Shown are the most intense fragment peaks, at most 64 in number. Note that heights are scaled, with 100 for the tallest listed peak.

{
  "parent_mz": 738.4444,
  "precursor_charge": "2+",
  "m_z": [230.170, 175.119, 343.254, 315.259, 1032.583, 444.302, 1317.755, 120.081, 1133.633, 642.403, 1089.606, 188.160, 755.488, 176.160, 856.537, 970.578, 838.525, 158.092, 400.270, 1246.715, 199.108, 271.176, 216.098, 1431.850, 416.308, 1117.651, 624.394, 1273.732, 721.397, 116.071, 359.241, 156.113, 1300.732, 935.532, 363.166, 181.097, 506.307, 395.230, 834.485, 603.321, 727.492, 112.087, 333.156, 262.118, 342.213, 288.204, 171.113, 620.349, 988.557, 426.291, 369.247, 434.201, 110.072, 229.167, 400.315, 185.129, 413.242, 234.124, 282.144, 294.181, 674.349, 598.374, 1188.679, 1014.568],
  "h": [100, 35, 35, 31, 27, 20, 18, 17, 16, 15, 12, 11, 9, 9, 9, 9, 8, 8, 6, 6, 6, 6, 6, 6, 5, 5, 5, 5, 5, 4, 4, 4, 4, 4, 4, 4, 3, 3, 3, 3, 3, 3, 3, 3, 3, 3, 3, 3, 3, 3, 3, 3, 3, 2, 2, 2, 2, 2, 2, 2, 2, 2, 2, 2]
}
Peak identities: 175.119 y1 +R, 288.204 y2 +L, 359.241 y3 +A, 506.307 y4 +F, 620.349 y5 +N, 721.397 y6 +T, 834.485 y7 +I, 935.532 y8 +T, 1032.583 y9 +P, 1133.633 y10 +T, 343.254 b1 +[TMT6plex]-I, 444.302 b2 +T, 642.403 b4 +PT, 755.488 b5 +I, 856.537 b6 +T, 970.578 b7 +N, 1117.651 b8 +F, 1188.679 b9 +A, 158.092 y1-17, 271.176 y2-17, 342.213 y3-17, 603.321 y5-17, 1014.568 y9-18, 426.291 b2-18, 624.394 b4-18, 838.525 b6-18, 315.259 a1, 416.308 a2, 727.492 a5, 171.113 internal-TP-28, 181.097 internal-TP-18, 185.129 internal-AL, 199.108 internal-TP, 216.098 internal-TN, 234.124 internal-NF-28, 262.118 internal-NF, 333.156 internal-NFA, 363.166 internal-TNF, 413.242 internal-TPTI, 434.201 internal-TNFA, 674.349 internal-PTITNF, 112.087 immonium R-17, 120.081 immonium F, 230.170 intact tag
Suggested sequence: [TMT6plex]-ITPTITNFALR
Confidence in the match: 0.99
Runners-up: none close
Elemental formula: C65[13C]4H115N16[15N]O18; Monoisotopic mass: 1474.8711 Da; Share of listed intensity explained: 80%; Backbone bonds with an ion: 10 of 10; Neutral mass: 1474.874 Da; Residues the ladder does not order: none

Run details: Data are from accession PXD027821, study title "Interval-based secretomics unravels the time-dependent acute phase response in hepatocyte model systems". Sample source (organism): Homo sapiens. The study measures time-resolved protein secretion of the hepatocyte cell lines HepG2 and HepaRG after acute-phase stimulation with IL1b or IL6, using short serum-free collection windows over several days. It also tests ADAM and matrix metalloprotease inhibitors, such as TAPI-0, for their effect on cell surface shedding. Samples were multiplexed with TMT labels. Enzyme: trypsin. What were the spectra measured on? Q Exactive.